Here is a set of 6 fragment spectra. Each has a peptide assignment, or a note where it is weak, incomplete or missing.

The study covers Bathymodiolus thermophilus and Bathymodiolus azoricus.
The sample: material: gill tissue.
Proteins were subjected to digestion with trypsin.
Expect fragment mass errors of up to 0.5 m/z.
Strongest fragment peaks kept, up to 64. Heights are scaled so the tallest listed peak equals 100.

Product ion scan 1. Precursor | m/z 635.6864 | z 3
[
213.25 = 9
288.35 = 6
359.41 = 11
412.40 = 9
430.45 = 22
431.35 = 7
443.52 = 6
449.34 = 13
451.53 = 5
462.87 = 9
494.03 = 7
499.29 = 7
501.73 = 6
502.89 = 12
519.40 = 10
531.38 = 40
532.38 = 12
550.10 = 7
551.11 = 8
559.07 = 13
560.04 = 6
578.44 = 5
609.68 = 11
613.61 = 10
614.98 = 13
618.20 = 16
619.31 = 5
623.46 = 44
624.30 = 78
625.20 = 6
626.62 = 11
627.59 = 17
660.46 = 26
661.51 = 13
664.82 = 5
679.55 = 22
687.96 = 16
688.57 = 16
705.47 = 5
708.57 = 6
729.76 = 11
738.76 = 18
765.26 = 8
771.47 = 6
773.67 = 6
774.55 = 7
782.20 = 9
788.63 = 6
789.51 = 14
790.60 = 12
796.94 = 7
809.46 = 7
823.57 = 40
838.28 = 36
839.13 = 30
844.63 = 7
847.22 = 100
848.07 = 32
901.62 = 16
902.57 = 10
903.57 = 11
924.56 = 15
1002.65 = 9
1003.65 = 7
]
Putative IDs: {"LVVEHPILTNEETAALR": "85%"}
Bonds covered: 10 of 16
Fragment assignments:
y(2) 288.35
y(3) 359.41
y(4) 430.45
y(5) 531.38
y(6) 660.46
y(7) 789.51
y(8) 903.57
y(9)²⁺ 502.89
y(15)²⁺ 847.22
b(2) 213.25
b(5) 578.44
b(8) 901.62
b(8)²⁺ 451.53
b(9) 1002.65
b(10)²⁺ 559.07
b(11)²⁺ 623.46
b(12)²⁺ 687.96
b(13)²⁺ 738.76
b(15)²⁺ 809.46
y(4)-H2O 412.40
y(4) isotope 431.35
y(5) isotope 532.38
y(6) isotope 661.51
b(8) isotope 902.57

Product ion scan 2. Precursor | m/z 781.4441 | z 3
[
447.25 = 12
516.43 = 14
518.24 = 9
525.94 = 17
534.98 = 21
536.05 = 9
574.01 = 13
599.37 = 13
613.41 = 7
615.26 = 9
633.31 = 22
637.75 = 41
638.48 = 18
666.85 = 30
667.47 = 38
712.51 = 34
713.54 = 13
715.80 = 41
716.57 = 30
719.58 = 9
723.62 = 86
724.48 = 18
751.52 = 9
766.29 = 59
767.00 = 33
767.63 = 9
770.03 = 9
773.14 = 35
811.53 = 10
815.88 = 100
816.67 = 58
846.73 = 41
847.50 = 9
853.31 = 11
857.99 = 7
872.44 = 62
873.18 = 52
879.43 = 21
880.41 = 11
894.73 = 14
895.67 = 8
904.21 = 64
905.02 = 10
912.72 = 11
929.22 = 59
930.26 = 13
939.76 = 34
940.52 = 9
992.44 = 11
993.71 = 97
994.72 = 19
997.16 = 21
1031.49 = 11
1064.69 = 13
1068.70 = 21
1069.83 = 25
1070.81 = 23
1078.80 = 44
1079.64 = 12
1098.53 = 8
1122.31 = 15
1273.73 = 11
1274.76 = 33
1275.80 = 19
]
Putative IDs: {"VSGIELIVTRPLGGAQ[+0.9840]LTANFGK": "50%", "VSGIELIVTRPLGGAQLTAN[+0.9840]FGK": "35%"}
Localization is not certain.
Fragment assignments (first sequence):
y(8) 879.43
y(11) 1064.69
y(13) 1274.76
y(14)²⁺ 715.80
y(15)²⁺ 766.29
y(16)²⁺ 815.88
y(17)²⁺ 872.44
y(18)²⁺ 929.22
y(19)²⁺ 993.71
y(21)²⁺ 1078.80
y(21)³⁺ 719.58
y(22)²⁺ 1122.31
b(6) 599.37
b(7) 712.51
b(8) 811.53
b(9) 912.72
b(10) 1068.70
b(10)²⁺ 534.98
b(18)²⁺ 904.21
b(19)²⁺ 939.76
b(22)²⁺ 1098.53
y(4)-H2O 447.25
b(7) isotope 713.54
y(8) isotope 880.41
y(13) isotope 1275.80

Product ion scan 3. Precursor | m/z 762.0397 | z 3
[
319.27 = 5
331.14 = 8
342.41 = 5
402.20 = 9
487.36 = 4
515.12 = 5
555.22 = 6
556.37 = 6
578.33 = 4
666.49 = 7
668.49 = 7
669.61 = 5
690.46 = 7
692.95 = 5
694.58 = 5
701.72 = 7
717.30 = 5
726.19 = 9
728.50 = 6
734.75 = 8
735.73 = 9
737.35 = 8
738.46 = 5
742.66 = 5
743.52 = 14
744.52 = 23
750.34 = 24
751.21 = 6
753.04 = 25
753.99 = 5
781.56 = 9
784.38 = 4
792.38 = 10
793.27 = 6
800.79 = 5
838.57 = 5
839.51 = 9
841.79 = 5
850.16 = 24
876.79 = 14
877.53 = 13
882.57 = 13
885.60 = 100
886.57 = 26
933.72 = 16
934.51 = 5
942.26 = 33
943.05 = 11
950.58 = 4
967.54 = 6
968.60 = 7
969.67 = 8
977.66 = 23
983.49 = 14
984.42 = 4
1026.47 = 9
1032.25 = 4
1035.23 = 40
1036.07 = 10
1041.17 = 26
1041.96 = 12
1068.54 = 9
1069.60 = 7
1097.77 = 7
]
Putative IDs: {"TNDAIADDEKNNTTLIHVN[+0.9840]GK": "95%"}
Bonds covered: 14 of 20
Fragment assignments:
y(3) 319.27
y(5) 555.22
y(6) 668.49
y(7) 781.56
y(8) 882.57
y(10) 1097.77
y(13)²⁺ 734.75
y(14)²⁺ 792.38
y(15)²⁺ 850.16
y(16)²⁺ 885.60
y(17)²⁺ 942.26
y(18)²⁺ 977.66
y(19)²⁺ 1035.23
b(3) 331.14
b(4) 402.20
b(19)²⁺ 1041.17
b(14)-H2O²⁺ 743.52
y(9) or b(18)²⁺ 983.49

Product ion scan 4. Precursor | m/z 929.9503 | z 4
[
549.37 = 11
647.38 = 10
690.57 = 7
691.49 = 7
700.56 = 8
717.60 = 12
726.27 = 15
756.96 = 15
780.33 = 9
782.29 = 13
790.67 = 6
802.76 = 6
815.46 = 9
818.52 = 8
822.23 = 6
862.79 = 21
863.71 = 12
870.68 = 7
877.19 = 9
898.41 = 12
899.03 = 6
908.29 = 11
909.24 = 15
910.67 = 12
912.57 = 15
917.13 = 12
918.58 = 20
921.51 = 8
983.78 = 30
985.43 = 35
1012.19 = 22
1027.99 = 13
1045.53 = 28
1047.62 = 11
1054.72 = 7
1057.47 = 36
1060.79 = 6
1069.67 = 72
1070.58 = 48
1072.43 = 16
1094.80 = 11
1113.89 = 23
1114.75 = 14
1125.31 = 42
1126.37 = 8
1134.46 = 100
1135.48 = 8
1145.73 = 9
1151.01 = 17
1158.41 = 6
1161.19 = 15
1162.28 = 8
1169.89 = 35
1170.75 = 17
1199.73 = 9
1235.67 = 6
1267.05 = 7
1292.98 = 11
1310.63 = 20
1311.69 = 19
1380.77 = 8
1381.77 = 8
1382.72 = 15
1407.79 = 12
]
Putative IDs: {"SYQGISKPQYNLAEN[+0.9840]GLEDNAEIAAINSNHPTTR": "45%", "SYQGISKPQYNLAENGLEDNAEIAAINSN[+0.9840]HPTTR": "20%", "SYQGISKPQYNLAENGLEDN[+0.9840]AEIAAINSNHPTTR": "10%", "SYQGISKPQYNLAENGLEDNAEIAAIN[+0.9840]SNHPTTR": "10%"}
Localization is not certain.
Fragment assignments (first sequence):
y(18)²⁺ 983.78
y(19)²⁺ 1012.19
y(20)²⁺ 1069.67
y(21)²⁺ 1134.46
y(22)²⁺ 1169.89
y(22)³⁺ 780.33
y(27)³⁺ 985.43
y(28)³⁺ 1027.99
y(30)³⁺ 1094.80
y(31)³⁺ 1113.89
b(5) 549.37
b(12)²⁺ 690.57
b(14)²⁺ 790.67

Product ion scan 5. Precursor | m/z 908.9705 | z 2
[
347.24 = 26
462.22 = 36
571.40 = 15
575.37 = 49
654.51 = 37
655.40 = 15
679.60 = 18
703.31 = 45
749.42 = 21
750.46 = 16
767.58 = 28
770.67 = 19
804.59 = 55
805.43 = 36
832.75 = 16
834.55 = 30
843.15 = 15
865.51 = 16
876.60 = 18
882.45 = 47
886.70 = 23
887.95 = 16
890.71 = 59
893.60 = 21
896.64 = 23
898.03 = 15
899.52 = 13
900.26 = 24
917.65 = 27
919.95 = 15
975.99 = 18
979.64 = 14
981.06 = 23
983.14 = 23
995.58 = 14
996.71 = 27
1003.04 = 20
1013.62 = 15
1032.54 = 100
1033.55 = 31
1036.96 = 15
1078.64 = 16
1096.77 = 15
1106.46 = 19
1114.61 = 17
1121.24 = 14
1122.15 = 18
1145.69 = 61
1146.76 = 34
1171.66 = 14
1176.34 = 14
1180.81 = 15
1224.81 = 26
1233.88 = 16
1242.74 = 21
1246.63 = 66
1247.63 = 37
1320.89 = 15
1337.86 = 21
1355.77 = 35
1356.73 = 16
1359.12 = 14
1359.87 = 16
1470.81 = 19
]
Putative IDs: {"LAGTDLTLDLTQIDN[+0.9840]GR": "95%"}
Bonds covered: 10 of 16
Fragment assignments:
y(3) 347.24
y(4) 462.22
y(5) 575.37
y(6) 703.31
y(7) 804.59
y(8) 917.65
y(9) 1032.54
y(10) 1145.69
y(11) 1246.63
y(12) 1359.87
b(6) 571.40
b(10) 1013.62
b(11) 1114.61
b(12) 1242.74
b(13) 1355.77
b(14) 1470.81
b(7)-H2O 654.51
b(8)-H2O 767.58
b(9)-H2O 882.45
b(10)-H2O 995.58
b(11)-H2O 1096.77
b(12)-H2O 1224.81
b(13)-H2O 1337.86
b(7)-H2O isotope 655.40
y(7) isotope 805.43
y(9) isotope 1033.55
y(10) isotope 1146.76
y(11) isotope 1247.63
b(13) isotope 1356.73

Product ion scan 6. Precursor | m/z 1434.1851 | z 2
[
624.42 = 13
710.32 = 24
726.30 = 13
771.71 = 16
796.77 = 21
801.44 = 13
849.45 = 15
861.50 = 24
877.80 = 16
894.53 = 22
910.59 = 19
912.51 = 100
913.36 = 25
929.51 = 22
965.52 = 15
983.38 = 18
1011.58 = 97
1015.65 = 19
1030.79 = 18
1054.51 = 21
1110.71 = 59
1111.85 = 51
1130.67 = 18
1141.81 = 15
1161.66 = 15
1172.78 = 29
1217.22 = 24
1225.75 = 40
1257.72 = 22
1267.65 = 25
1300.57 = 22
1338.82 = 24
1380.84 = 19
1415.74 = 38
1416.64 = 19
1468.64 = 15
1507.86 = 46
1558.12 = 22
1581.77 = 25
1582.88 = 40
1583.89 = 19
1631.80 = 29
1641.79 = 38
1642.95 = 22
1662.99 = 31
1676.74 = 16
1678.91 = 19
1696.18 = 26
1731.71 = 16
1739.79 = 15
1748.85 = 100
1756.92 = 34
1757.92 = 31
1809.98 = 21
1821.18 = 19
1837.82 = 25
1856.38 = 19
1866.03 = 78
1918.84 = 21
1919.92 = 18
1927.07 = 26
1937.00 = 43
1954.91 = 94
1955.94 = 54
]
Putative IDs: {"EGVITVEEGSGLNNELDVVEGM[+15.9949]QFER at M+1": "90%"}
Bonds covered: 8 of 25
Fragment assignments:
y(5) 726.30
y(7) 912.51
y(8) 1011.58
y(9) 1110.71
y(10) 1225.75
y(11) 1338.82
y(13) 1581.77
y(16) 1866.03
b(16) 1641.79
b(17) 1756.92
b(19) 1954.91
y(7)-H2O 894.53
y(14)-NH3 1678.91
b(7)-H2O 710.32
b(10)-H2O 983.38
b(13)-H2O 1267.65
b(17)-NH3 1739.79
b(19)-H2O 1937.00
a(13) 1257.72
a(19) 1927.07
y(7) isotope 913.36
y(9) isotope 1111.85
b(16) isotope 1642.95
b(17) isotope 1757.92
b(19) isotope 1955.94